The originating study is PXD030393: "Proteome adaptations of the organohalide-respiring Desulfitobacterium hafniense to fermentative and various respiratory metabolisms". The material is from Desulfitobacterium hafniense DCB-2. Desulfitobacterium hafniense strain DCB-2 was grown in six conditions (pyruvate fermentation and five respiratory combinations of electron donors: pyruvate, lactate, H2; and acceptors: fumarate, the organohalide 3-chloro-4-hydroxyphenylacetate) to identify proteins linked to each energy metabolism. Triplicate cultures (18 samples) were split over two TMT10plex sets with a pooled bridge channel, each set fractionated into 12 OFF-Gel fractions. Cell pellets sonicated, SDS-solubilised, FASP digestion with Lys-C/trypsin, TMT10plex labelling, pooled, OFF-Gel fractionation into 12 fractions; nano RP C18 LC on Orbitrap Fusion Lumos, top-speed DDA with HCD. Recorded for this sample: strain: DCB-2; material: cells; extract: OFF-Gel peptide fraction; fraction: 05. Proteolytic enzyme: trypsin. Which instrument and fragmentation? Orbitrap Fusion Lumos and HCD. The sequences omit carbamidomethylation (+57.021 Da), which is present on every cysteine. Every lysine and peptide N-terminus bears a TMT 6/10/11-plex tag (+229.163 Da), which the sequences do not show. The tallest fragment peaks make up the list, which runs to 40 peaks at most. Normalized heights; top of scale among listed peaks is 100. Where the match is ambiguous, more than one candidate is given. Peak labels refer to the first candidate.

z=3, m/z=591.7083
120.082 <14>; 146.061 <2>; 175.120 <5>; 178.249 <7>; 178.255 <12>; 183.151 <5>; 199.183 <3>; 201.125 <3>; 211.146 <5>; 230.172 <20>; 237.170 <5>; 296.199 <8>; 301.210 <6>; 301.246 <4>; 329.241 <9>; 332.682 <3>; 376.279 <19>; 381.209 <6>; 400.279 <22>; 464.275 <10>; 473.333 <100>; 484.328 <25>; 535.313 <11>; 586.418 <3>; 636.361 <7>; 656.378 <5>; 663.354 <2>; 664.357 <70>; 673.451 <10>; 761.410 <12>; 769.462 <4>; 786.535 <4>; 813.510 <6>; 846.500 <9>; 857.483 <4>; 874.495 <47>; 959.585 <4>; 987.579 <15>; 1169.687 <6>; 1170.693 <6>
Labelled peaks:
473.333  y_2
664.357  b_4
874.495  b_6
230.172  intact tag
376.279  y_1
987.579  b_7
761.410  b_5
535.313  b_3
464.275  b_2
673.451  y_4
846.500  a_6
636.361  a_4
301.210  b_1
1170.693  b_9-H2O+i
1169.687  b_9-H2O
237.170  y_2²⁺
183.151  int(PL-CO)
211.146  int(PL)
959.585  a_7
786.535  y_5
201.125  int(IS)
586.418  y_3
Putative IDs:
1. AYAEPLLISIPK (confidence 99%)
Precursor mass error: +10.0 ppm
Share of listed intensity explained: 73%
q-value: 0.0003
Taxon: Desulfitobacterium hafniense
Measured neutral mass: 1772.103 Da
Stretches of unproven order: none